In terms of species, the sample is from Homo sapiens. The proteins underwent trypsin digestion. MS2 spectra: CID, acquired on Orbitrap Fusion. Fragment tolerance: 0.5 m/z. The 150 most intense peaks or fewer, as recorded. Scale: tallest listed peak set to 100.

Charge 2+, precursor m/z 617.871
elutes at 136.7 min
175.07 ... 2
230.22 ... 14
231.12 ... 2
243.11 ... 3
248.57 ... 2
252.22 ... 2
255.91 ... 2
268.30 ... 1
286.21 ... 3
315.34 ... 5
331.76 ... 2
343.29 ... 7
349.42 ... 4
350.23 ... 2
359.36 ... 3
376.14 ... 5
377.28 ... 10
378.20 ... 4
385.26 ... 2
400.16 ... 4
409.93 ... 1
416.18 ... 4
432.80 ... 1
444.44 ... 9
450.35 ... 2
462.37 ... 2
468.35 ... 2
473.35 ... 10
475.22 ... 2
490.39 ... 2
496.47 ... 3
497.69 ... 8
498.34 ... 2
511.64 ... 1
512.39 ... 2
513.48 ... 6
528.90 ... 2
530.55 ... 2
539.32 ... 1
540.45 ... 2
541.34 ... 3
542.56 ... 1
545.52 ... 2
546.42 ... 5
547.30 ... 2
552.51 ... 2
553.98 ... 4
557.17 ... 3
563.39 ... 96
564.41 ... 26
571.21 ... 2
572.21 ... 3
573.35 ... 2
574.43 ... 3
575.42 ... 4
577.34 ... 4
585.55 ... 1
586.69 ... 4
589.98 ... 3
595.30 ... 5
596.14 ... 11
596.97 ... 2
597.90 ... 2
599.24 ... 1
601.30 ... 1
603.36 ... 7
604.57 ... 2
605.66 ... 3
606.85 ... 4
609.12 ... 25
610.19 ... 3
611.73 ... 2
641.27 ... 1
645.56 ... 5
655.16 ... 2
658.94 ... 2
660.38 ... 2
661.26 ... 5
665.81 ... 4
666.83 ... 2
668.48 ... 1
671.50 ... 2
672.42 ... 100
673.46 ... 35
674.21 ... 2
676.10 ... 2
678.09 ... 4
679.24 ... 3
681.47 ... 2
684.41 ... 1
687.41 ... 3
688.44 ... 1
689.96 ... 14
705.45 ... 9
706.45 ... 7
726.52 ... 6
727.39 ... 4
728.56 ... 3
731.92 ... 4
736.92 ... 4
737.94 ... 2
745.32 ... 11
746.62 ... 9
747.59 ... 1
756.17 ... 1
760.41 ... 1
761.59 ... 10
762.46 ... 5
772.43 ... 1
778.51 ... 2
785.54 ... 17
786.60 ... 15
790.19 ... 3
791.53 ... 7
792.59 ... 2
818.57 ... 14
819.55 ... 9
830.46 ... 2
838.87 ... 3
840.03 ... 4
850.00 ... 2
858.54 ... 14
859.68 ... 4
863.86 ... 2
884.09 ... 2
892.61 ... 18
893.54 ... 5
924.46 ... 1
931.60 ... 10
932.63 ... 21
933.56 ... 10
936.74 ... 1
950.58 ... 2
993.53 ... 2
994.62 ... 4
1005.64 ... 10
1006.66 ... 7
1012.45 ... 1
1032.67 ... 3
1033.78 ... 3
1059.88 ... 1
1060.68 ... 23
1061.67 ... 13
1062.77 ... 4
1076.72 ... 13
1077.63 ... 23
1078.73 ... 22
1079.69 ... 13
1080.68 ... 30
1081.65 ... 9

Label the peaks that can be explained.
450.35: y3+
563.39: y4+
791.53: y6+
892.61: y7+
343.29: b1+
444.44: b2+
672.42: b4+
785.54: b5+
932.63: b6+
1060.68: b7+
286.21: y2-NH3+
315.34: a1+
1032.67: a7+
609.12: precursor-H2O++
564.41: y4+ isotope
673.46: b4+ isotope
792.59: y6+ isotope
893.54: y7+ isotope
933.56: b6+ isotope
1061.67: b7+ isotope

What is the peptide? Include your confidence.
[TMT6plex]-LTLDLFQR (prob. 99%)

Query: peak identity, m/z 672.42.
mz=672.42; ion=b4+; description=the first 4 residues (LTLD), charge 1+

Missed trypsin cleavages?
No site was missed.